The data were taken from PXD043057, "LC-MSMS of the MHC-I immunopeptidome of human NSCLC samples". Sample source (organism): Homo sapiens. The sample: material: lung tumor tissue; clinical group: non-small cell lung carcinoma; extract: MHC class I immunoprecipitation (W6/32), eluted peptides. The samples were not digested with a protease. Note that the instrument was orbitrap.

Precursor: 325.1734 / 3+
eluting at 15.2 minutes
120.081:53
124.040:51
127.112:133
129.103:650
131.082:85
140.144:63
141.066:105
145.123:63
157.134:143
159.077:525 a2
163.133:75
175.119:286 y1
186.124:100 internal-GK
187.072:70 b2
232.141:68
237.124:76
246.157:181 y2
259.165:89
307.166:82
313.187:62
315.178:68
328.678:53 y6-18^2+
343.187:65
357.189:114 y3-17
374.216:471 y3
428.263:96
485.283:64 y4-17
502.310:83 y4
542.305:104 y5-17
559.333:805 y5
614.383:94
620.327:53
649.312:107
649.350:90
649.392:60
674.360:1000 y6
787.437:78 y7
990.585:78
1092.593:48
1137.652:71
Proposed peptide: DAIDGKQAR, firm
Elemental formula: C39H68N14O15 | Calculated mass: 972.4989 Da | Precursor error: -0.5 ppm | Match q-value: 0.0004 | Measured neutral mass: 972.498 Da | Stretches of unproven order: D1-A2